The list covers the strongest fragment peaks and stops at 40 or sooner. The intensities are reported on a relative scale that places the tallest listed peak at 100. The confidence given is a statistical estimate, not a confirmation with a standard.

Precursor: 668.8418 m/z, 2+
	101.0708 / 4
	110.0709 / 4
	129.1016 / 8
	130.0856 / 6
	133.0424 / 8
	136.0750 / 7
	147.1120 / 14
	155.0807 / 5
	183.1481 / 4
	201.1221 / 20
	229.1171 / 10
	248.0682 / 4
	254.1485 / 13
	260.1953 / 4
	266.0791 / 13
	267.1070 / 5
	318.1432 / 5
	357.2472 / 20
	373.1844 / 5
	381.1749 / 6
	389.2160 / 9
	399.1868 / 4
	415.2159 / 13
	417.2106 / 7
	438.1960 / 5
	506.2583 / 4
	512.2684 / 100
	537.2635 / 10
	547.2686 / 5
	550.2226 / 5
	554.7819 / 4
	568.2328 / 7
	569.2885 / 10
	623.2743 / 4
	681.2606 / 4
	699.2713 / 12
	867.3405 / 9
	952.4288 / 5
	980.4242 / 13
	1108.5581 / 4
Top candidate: DLEEDHAGIPLK
Reliability: fairly high, 90%
Modifications: none
Molecular formula: C58H93N15O21
Theoretical neutral mass: 1335.6670 Da
Share of listed intensity explained: 30%
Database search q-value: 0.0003
Source protein: Translation elongation factor 2-like (LOC116294198, A0A6P8HY58)
Order taken from the database: D1-L2, E3-G8
Ion assignments: y1+ +K (147.1120); y2+ +L (260.1953); y3+ +P (357.2472); y10+ (1108.5581); y10++ (554.7819); b2+ +DL (229.1171); b8+ (867.3405); b9+ +I (980.4242); y1-H2O+ (129.1016); y1-NH3+ (130.0856); a2+ (201.1221); a9+ (952.4288); H immonium (110.0709)

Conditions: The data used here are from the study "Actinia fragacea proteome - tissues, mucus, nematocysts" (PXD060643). The sample analysed here came from Actinia fragacea. The sample: extract: SDT buffer protein extract, trypsin digest. The proteins had been digested by trypsin. Spectra were acquired on Q Exactive HF.